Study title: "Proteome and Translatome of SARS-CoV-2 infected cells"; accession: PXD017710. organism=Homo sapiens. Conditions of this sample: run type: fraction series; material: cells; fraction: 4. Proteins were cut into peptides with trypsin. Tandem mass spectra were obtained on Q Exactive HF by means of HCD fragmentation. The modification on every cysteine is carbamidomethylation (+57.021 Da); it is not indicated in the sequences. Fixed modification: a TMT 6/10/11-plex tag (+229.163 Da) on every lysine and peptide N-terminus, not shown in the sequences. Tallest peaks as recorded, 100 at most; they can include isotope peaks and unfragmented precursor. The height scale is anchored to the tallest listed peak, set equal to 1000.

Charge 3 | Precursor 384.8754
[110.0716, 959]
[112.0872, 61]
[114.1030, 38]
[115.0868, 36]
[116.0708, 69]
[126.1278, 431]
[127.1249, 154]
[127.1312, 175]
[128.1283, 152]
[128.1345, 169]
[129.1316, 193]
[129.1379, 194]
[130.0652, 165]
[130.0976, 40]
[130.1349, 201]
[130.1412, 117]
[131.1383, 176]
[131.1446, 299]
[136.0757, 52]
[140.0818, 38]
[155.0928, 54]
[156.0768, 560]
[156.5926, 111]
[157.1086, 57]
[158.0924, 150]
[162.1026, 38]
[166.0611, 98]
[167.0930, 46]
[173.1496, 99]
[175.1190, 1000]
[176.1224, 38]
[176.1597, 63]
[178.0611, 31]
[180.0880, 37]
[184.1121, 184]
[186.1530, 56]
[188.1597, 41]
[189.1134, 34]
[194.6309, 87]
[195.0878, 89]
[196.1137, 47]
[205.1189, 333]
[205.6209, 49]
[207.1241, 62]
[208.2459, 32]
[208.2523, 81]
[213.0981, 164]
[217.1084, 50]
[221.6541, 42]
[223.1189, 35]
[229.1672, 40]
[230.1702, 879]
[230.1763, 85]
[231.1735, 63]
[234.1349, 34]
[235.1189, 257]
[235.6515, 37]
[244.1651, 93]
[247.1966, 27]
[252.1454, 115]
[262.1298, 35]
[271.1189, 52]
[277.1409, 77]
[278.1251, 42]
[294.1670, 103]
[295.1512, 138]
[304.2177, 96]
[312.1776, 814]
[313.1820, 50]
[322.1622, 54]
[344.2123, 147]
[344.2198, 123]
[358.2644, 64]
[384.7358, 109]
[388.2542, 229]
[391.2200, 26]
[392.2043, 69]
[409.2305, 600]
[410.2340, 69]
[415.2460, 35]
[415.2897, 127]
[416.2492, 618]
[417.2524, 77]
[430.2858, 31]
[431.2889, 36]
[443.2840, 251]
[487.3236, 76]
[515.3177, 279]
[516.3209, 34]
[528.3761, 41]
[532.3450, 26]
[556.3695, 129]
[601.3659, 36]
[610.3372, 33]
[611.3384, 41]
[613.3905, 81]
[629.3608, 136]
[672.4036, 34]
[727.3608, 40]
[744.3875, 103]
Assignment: WVNDPHR, secure, 99%
Mods: only the fixed ones; Elemental formula: C49[13C]4H78N15[15N]O13; Precursor mass error: +0.4 ppm; Bond coverage: 6 of 6; Protein match: Golgi phosphoprotein 3 (GOLPH3, Q9H4A6); Residues: 225-231; Organism: Homo sapiens
Assignments: 175.1190: y(1); 312.1776: y(2); 156.5926: y(2)^2+; 409.2305: y(3); 205.1189: y(3)^2+; 416.2492: b(1); 515.3177: b(2); 629.3608: b(3); 744.3875: b(4); 157.1086: y(1)-H2O; 158.0924: y(1)-NH3; 294.1670: y(2)-H2O; 295.1512: y(2)-NH3; 391.2200: y(3)-H2O; 392.2043: y(3)-NH3; 727.3608: b(4)-NH3; 388.2542: a(1); 487.3236: a(2); 601.3659: a(3); 207.1241: int(PH-CO); 235.1189: int(PH); 110.0716: imm. H; 112.0872: imm. R-NH3; 230.1702: tag ion; 126.1278: reporter; 127.1249: reporter; 127.1312: reporter; 128.1283: reporter; 128.1345: reporter; 129.1316: reporter; 129.1379: reporter; 130.1349: reporter; 130.1412: reporter; 131.1383: reporter; 131.1446: reporter; 176.1224: y(1) iso1; 205.6209: y(3)^2+ iso1; 231.1735: tag ion iso1; 313.1820: y(2) iso1; 410.2340: y(3) iso1; 417.2524: b(1) iso1; 516.3209: b(2) iso1